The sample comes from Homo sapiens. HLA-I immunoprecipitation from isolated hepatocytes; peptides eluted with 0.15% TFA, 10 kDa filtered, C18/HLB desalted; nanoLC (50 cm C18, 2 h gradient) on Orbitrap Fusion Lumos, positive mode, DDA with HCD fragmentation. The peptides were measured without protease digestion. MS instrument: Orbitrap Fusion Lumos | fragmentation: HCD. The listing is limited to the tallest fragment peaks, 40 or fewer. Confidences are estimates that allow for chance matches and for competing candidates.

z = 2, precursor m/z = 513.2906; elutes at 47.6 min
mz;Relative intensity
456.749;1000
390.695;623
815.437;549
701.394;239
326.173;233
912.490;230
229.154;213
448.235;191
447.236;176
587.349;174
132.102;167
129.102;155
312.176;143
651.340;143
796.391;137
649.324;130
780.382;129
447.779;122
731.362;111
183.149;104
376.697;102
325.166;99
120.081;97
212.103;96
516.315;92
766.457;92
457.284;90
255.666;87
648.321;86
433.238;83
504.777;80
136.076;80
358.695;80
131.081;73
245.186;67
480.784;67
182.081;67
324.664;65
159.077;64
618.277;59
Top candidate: LPNNAERVL
Confidence in the match: near certain
Close rivals: nothing close
Modified residues: none
Formula: C44H76N14O14
Error: +0.1 ppm
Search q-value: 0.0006
Protein: Cytoplasmic dynein 1 heavy chain 1 (DYNC1H1, Q14204)
Protein's organism: Homo sapiens
Precursor neutral mass: 1024.567 Da
Residues the ladder does not order: E6-V8
Peak identities: y8++ at 456.749, y7+ at 815.437, y6+ at 701.394, y8+ at 912.490, y8-NH3++ at 448.235, y5+ at 587.349, y1+ at 132.102, a2+ at 183.149, int PN at 212.103, y4+ at 516.315, p-NH3++ at 504.777